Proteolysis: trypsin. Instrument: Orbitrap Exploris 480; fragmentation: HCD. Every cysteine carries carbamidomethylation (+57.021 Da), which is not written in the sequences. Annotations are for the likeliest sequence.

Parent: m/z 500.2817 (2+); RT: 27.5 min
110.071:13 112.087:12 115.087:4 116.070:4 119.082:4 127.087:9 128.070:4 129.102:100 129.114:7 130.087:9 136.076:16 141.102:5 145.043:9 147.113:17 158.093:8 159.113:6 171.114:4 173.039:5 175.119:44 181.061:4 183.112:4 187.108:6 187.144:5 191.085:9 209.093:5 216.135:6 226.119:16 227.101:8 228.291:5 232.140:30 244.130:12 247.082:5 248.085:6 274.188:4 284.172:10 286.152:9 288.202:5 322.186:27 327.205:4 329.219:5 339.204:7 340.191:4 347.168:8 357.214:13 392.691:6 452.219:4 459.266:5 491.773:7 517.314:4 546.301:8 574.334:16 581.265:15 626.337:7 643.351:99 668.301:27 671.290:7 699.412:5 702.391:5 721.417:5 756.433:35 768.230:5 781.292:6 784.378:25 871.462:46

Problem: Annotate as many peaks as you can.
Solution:
112.09 → imm. R-NH3
129.11 → imm. R
158.09 → y1-NH3
171.11 → int. AV
175.12 → y1
216.14 → a2
226.12 → b2-H2O
227.10 → b2-NH3
244.13 → b2
274.19 → y2
322.19 → y6 2+
329.22 → a3
339.20 → b3-H2O
340.19 → b3-NH3
357.21 → b3
459.27 → y4
491.77 → precursor-NH3 2+
546.30 → y5
643.35 → y6
756.43 → y7
871.46 → y8

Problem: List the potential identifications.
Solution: KDLPSNAVR
Certainty: confident
Next best: none

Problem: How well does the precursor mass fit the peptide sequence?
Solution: The calculated m/z is 500.2827, so the error is -2.0 ppm.

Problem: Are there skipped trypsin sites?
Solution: Cleavage did not occur after K1; the total is 1.

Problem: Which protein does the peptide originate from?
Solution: Bifunctional purine biosynthesis protein ATIC (A0A8R2HNV9), residues 406 to 414.

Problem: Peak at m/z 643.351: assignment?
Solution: The identity of the m/z 643.351 peak is y6: the last 6 residues (PSNAVR), charge 1+.